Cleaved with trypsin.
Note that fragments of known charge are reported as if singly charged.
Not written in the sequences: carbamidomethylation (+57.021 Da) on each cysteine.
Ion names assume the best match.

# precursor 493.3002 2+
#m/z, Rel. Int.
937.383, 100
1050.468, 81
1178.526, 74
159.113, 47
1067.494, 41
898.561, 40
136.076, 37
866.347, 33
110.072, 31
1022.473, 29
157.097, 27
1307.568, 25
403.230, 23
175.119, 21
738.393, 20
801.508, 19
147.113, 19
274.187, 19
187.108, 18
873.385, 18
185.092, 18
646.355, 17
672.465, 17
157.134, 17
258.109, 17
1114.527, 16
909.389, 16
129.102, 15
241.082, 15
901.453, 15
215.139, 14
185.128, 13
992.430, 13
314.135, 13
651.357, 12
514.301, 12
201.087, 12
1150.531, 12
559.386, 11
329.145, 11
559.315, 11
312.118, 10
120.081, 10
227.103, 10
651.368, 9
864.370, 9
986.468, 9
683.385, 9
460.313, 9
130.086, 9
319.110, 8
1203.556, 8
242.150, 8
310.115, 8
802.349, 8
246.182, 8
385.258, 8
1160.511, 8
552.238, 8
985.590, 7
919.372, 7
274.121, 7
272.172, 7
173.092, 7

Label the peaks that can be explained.
129.102 y1-H2O | 130.086 y1-NH3 | 147.113 y1 | 157.097 a2 | 185.092 b2 | 246.182 y2 | 314.135 b3 | 460.313 y4 | 559.386 y5 | 672.465 y6 | 801.508 y7 | 898.561 y8 | 985.590 prec

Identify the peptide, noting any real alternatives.
SPEIVTIVK
Match confidence: very strong

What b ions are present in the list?
b2 and b3.